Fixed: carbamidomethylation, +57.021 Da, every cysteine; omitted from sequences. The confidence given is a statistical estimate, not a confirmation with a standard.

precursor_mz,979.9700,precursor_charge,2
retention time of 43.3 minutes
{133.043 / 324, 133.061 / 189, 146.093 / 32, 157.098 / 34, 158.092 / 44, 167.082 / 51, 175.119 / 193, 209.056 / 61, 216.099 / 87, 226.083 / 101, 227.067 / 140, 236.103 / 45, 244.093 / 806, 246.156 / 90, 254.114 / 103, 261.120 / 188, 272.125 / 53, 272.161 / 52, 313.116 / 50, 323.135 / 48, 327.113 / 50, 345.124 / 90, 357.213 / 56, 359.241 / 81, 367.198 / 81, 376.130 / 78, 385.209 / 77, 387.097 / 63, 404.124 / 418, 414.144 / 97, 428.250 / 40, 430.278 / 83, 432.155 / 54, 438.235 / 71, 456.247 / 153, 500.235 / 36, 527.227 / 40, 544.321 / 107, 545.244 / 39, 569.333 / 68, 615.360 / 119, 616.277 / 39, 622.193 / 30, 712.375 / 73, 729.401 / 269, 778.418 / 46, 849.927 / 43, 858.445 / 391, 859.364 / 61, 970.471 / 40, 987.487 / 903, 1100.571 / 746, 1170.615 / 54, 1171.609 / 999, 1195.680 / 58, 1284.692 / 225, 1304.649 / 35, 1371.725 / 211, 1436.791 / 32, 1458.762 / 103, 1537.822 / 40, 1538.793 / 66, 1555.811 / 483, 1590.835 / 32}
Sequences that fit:
* DQCPSSLAIQ[+0.9840]ENANALAR (0.99)
Modified residues: deamidation on Q10
Elemental formula: C79H131N25O31S
Backbone bonds with an ion: 16 of 17
Protein's organism: Homo sapiens
Observed mass: 1957.925 Da
Interpreted peaks:
{133.043 / 324 "Imm-C(cam)", 133.061 / 189 "?", 146.093 / 32 "?", 157.098 / 34 "?", 158.092 / 44 "y1-17", 167.082 / 51 "?", 175.119 / 193 "y1", 209.056 / 61 "?", 216.099 / 87 "a2", 226.083 / 101 "b2-18", 227.067 / 140 "b2-17", 236.103 / 45 "?", 244.093 / 806 "b2", 246.156 / 90 "y2", 254.114 / 103 "internal PSS-18", 261.120 / 188 "?", 272.125 / 53 "internal PSS", 272.161 / 52 "internal SLA", 313.116 / 50 "?", 323.135 / 48 "?", 327.113 / 50 "internal CPS-18", 345.124 / 90 "internal CPS", 357.213 / 56 "?", 359.241 / 81 "y3", 367.198 / 81 "?", 376.130 / 78 "a3", 385.209 / 77 "internal PSSL", 387.097 / 63 "b3-17", 404.124 / 418 "b3", 414.144 / 97 "?", 428.250 / 40 "?", 430.278 / 83 "y4", 432.155 / 54 "internal CPSS", 438.235 / 71 "?", 456.247 / 153 "internal PSSLA", 500.235 / 36 "?", 527.227 / 40 "?", 544.321 / 107 "y5", 545.244 / 39 "?", 569.333 / 68 "internal PSSLAI", 615.360 / 119 "y6", 616.277 / 39 "?", 622.193 / 30 "?", 712.375 / 73 "y7-17", 729.401 / 269 "y7", 778.418 / 46 "?", 849.927 / 43 "?", 858.445 / 391 "y8", 859.364 / 61 "b8", 970.471 / 40 "?", 987.487 / 903 "y9", 1100.571 / 746 "y10", 1170.615 / 54 "?", 1171.609 / 999 "y11", 1195.680 / 58 "?", 1284.692 / 225 "y12", 1304.649 / 35 "?", 1371.725 / 211 "y13", 1436.791 / 32 "?", 1458.762 / 103 "y14", 1537.822 / 40 "?", 1538.793 / 66 "y15-17", 1555.811 / 483 "y15", 1590.835 / 32 "?"}

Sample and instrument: This sample is of Homo sapiens origin. Sample conditions: clinical group: histologically normal; time: adult; material: kidney; extract: basic reversed-phase peptide fractionation; method: basic reversed-phase fractionation, LTQ Orbitrap Velos; fraction: 16. Ions fragmented via HCD.